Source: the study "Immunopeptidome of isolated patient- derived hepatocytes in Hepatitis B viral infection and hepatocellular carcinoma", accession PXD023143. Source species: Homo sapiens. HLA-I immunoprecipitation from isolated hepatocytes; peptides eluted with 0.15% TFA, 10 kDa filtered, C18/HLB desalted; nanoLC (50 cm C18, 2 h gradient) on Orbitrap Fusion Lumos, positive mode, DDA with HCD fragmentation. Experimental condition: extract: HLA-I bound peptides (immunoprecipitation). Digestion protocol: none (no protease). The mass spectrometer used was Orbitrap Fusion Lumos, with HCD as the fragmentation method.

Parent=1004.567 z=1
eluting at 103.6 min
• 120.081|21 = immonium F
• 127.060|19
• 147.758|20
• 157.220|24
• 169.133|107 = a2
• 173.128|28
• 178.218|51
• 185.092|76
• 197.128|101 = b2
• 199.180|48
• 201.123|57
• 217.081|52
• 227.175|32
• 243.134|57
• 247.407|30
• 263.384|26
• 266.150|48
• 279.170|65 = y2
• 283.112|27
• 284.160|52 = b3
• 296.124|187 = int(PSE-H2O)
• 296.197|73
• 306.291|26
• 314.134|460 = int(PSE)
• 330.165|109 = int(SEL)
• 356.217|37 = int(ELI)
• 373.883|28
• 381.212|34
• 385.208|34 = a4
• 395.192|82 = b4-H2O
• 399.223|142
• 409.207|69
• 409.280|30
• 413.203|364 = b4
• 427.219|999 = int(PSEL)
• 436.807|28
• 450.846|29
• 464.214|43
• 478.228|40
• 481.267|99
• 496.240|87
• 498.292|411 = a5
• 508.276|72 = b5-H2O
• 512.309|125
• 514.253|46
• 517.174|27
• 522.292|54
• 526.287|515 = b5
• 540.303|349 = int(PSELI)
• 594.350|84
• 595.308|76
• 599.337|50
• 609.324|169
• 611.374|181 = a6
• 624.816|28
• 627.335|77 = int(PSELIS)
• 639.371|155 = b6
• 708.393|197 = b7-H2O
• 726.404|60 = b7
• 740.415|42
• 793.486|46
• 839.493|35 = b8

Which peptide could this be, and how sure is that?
{"VPSELISLF": "very high"}

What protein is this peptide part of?
Armadillo repeat-containing X-linked protein 1 (ARMCX1, Q9P291), residues 369 to 377.

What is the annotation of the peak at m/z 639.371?
Ion: b6. m/z: 639.371. Corresponds to the first 6 residues (VPSELI), charge 1+.